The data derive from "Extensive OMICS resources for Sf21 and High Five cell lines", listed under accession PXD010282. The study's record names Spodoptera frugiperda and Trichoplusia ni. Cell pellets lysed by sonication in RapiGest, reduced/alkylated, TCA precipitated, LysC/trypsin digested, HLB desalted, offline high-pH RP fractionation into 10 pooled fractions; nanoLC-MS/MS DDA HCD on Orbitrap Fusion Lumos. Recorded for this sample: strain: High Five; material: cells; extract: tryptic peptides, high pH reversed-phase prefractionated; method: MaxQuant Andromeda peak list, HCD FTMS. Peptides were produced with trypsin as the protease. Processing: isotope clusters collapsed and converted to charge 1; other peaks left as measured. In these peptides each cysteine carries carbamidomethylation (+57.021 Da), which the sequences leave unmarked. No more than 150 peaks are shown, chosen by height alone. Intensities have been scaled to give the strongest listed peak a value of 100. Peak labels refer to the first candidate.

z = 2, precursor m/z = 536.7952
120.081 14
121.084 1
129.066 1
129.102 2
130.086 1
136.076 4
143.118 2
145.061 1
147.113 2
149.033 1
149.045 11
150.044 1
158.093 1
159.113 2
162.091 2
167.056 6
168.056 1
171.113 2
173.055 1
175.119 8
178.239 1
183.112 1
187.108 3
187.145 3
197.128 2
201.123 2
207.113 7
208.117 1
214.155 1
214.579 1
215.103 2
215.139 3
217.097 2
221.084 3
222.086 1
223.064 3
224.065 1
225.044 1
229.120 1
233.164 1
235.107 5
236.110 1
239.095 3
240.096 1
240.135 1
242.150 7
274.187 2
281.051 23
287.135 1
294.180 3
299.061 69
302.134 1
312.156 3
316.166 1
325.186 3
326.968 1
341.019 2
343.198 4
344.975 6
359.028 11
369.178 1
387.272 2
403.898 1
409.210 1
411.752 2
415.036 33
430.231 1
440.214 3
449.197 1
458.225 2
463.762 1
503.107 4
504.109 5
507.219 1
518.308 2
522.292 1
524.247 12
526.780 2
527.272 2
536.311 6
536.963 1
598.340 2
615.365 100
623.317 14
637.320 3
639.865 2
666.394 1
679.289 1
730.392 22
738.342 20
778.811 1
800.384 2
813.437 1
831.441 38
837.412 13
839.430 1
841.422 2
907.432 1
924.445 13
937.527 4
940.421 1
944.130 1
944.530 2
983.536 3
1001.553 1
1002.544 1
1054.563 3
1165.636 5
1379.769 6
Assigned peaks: y1+ = 175.119 | y2+ = 274.187 | y3+ = 387.272 | y4+ = 518.308 | y5+ = 615.365 | y6+ = 730.392 | y7+ = 831.441 | y8+ = 944.530 | y9+ = 1001.553 | b2+ = 129.066 | b3+ = 242.150 | b4+ = 343.198 | b5+ = 458.225 | y1-NH3+ = 158.093 | y5-NH3+ = 598.340 | y7-H2O+ = 813.437 | y8-H2O++ = 463.762 | y9-H2O+ = 983.536 | b4-H2O+ = 325.186 | b5-H2O+ = 440.214 | a3+ = 214.155 | a5+ = 430.231
Candidates, best first: {"AGLTDPMLVR": 0.99}
Theoretical neutral mass: 1071.5747 Da
Precursor error: +1.1 ppm
Explained intensity: 35%
Backbone bonds with an ion: 9 of 9
Source protein: RNA helicase (LOC113500580, A0A7E5W9R2)
Order taken from the database: none